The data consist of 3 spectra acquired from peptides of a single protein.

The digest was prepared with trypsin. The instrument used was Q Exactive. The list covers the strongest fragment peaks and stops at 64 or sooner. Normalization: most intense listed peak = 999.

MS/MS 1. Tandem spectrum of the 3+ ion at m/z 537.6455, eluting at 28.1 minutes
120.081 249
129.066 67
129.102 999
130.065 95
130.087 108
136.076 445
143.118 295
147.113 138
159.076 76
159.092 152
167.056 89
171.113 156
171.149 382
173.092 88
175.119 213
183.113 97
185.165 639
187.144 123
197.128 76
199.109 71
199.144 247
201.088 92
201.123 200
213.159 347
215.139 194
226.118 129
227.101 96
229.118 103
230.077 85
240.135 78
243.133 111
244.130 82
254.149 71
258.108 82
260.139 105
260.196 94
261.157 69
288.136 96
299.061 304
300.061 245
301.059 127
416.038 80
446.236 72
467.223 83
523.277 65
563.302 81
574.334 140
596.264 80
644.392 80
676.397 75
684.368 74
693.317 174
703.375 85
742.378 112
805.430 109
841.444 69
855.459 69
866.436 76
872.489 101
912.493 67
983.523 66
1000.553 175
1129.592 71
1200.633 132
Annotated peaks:
- 147.11: y1 +K
- 261.16: y2 +N
- 644.39: y5 +RNL
- 872.49: y7 +ID
- 1000.55: y9 +GA
- 1129.59: y10 +E
- 1200.63: y11 +A
- 213.16: b2 +IV
- 129.10: y1-H2O
- 130.09: y1-NH3
- 244.13: y2-NH3
- 742.38: y6-NH3
- 855.46: y7-NH3
- 983.52: y9-NH3
- 185.17: a2
- 258.11: internal-AEG
Plausible peptides:
* IVVVAEGAIDRNLNK (99%)

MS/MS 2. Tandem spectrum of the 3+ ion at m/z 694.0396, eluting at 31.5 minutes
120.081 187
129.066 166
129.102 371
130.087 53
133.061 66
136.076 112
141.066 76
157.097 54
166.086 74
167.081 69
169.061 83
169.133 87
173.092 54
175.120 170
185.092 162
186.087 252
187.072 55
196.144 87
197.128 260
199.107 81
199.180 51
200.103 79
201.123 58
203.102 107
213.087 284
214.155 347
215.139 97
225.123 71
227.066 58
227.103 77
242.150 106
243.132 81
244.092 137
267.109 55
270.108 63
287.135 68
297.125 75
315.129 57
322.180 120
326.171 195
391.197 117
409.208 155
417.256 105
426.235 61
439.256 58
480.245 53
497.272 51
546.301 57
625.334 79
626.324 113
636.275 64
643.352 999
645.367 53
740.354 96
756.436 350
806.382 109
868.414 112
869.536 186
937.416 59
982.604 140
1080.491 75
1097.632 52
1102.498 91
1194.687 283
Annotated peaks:
- 175.12: y1 +R
- 417.26: y3 +NK
- 546.30: y4 +E
- 322.18: y5²⁺ +P
- 756.44: y6 +L
- 982.60: y8 +LL
- 1097.63: y9 +D
- 1194.69: y10 +P
- 242.15: b2 +QI
- 225.12: b2-NH3
- 326.17: b3-NH3
- 426.24: b4-H2O
- 497.27: b5-H2O
- 625.33: b6-H2O
- 740.35: b7-H2O
- 868.41: b8-H2O
- 1080.49: b10-H2O
- 214.16: a2
- 173.09: internal-TA
- 185.09: internal-PD-CO
- 197.13: internal-IT-H2O
- 199.11: internal-PE-CO
- 200.10: internal-AQ
- 203.10: internal-TT
- 213.09: internal-PD
- 215.14: internal-IT
- 227.10: internal-PE
- 244.09: internal-QD
- 315.13: internal-AQD
- 439.26: internal-PDLL
Plausible peptides:
* QITTAQDQPDLLLPENKR (99%)

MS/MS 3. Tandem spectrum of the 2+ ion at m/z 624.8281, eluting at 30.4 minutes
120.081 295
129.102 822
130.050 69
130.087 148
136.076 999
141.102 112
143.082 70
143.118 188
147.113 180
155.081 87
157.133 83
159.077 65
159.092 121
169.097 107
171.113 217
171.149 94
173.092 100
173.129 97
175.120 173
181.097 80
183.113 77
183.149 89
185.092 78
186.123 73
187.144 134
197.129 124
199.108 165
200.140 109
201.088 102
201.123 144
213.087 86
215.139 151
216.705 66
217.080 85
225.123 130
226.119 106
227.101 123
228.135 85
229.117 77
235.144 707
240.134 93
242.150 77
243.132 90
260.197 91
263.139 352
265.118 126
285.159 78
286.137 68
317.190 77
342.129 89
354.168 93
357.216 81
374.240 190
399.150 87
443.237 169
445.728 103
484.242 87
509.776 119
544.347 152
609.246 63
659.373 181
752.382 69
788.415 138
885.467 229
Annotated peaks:
- 147.11: y1 +K
- 260.20: y2 +L
- 374.24: y3 +N
- 544.35: y5 +GI
- 659.37: y6 +D
- 788.42: y7 +E
- 885.47: y8 +P
- 443.24: y8²⁺
- 263.14: b2 +VY
- 129.10: y1-H2O
- 130.09: y1-NH3
- 357.22: y3-NH3
- 235.14: a2
- 286.14: internal-DGI
- 342.13: internal-PED
- 399.15: internal-PEDG
- 136.08: imm. Y
Plausible peptides:
* VYTPEDGINLK (99%)

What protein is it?
ATP-dependent 6-phosphofructokinase (AA0117_g11589, A0A177DWL8, Alternaria alternata).

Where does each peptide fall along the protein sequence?
IVVVAEGAIDRNLNK (258-272), QITTAQDQPDLLLPENKR (385-402), VYTPEDGINLK (602-612).

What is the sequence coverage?
6% of the sequence (44 out of 785 residues).